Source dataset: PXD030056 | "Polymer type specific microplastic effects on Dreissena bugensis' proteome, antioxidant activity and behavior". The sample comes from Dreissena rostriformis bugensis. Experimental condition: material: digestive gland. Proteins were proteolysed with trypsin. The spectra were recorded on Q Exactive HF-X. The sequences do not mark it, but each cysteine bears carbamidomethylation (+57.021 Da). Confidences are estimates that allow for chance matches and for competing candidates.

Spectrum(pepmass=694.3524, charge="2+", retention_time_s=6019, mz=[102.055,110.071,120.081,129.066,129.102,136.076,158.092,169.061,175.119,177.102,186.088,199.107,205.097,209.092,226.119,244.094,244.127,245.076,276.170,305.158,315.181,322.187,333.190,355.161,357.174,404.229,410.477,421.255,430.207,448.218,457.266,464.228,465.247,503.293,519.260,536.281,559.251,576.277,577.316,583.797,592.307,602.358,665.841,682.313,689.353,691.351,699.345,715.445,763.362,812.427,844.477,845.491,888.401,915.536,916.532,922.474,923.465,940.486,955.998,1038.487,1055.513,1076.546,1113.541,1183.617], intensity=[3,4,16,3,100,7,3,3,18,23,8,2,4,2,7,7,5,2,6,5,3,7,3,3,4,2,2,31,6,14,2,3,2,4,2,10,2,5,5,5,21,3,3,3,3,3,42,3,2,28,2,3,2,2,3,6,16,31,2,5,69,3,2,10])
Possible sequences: {"GFKDQIYDVFR": "99%"}
Formula: C65H94N16O18 | Precursor mass error: -2.1 ppm | Protein: RNA helicase (DPMN_140832, A0A9D4G8B3)
Fragment assignments:
m/z 120.081: immonium F
m/z 136.076: immonium Y
m/z 158.092: y(1)-NH3
m/z 175.119: y(1)
m/z 177.102: a(2)
m/z 205.097: b(2)
m/z 244.094: internal DQ
m/z 244.127: internal KD
m/z 276.170: internal FK
m/z 305.158: y(2)-NH3
m/z 315.181: b(3)-H2O
m/z 322.187: y(2)
m/z 333.190: b(3)
m/z 357.174: internal DQI
m/z 404.229: y(3)-NH3
m/z 421.255: y(3)
m/z 430.207: b(4)-H2O
m/z 448.218: b(4)
m/z 519.260: y(4)-NH3
m/z 536.281: y(4)
m/z 559.251: b(5)-NH3
m/z 576.277: b(5)
m/z 583.797: y(9)-NH3++
m/z 592.307: y(9)++
m/z 665.841: y(10)++
m/z 682.313: y(5)-NH3
m/z 699.345: y(5)
m/z 812.427: y(6)
m/z 922.474: y(7)-H2O
m/z 923.465: y(7)-NH3
m/z 940.486: y(7)
m/z 1038.487: y(8)-NH3
m/z 1055.513: y(8)
m/z 1183.617: y(9)
Apparently also in the isolation window: GHPIGATGLAQCAELVSQLR, charge 3, m/z 693.36; its peaks: y(4) 503.293, y(5) 602.358, b(8) 691.351, y(6) 715.445